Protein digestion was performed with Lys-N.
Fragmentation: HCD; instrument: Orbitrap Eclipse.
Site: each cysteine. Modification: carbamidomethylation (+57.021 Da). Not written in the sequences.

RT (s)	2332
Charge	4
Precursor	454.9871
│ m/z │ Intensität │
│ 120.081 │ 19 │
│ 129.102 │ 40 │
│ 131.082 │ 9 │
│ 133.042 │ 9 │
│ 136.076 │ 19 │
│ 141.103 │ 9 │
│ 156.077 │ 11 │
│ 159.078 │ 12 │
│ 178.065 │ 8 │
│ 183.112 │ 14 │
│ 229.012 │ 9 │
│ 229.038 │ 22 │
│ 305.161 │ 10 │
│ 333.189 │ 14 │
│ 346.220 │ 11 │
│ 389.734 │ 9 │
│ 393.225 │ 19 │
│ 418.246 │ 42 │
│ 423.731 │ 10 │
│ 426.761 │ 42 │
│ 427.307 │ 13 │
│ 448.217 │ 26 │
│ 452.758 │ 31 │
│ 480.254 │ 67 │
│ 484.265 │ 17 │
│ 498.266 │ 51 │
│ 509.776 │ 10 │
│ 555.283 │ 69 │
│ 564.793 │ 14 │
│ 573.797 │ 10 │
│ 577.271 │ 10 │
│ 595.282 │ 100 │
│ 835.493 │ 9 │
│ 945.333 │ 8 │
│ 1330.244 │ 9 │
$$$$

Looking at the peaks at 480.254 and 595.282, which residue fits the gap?
The match is aspartate (D): gap 115.028, residue mass 115.027.

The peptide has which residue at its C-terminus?
F, phenylalanine.

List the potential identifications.
KHRVIGSGCNLDSARF
P(correct): 0.99

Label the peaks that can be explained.
y3 at 393.225, y4 at 480.254, y5 at 595.282, b6(2+) at 346.220, b7(2+) at 389.734, b8 at 835.493, b8(2+) at 418.246, b9(2+) at 498.266, b10(2+) at 555.283, y2-17 at 305.161, y5-18 at 577.271, int SA-28 at 131.082, int SA at 159.078, imm(F) at 120.081, imm(C(cam)) at 133.042

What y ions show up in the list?
y3, y4 and y5.

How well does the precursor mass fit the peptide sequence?
theoretical_mz=454.9863; error=+1.7 ppm.